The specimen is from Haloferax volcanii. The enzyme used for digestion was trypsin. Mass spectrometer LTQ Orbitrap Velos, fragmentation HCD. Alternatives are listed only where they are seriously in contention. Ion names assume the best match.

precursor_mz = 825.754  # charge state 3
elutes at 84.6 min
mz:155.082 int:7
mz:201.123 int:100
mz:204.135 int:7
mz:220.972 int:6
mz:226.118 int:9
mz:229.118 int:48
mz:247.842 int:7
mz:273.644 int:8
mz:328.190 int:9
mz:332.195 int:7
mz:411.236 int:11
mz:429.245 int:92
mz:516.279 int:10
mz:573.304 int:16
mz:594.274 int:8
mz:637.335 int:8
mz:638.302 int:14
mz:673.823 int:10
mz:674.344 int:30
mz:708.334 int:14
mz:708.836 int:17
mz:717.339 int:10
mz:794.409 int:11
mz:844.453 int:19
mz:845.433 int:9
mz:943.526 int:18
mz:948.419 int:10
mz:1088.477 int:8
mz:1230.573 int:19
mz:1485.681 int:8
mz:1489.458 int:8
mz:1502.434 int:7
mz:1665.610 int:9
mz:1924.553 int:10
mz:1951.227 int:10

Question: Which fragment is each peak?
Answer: internal-PG (155.082) | a2 (201.123) | y2 (204.135) | internal-PGA (226.118) | b2 (229.118) | b3 (328.190) | y4 (332.195) | y5 (429.245) | y6 (516.279) | y7 (573.304) | b12(2+) (638.302) | b13(2+) (673.823) | y8 (674.344) | b14-H2O(2+) (708.334) | b14-H2O(2+) iso1 (708.836) | b14(2+) (717.339) | b7 (794.409) | y10 (844.453) | y11 (943.526)

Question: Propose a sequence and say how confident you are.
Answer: {"DIVSELHAHTGDASVVGITGSPGAGK": "almost certain, 99%"}

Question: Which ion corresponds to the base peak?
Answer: Peak m/z 201.123 -> a2: the first 2 residues (DI), charge 1+, minus CO.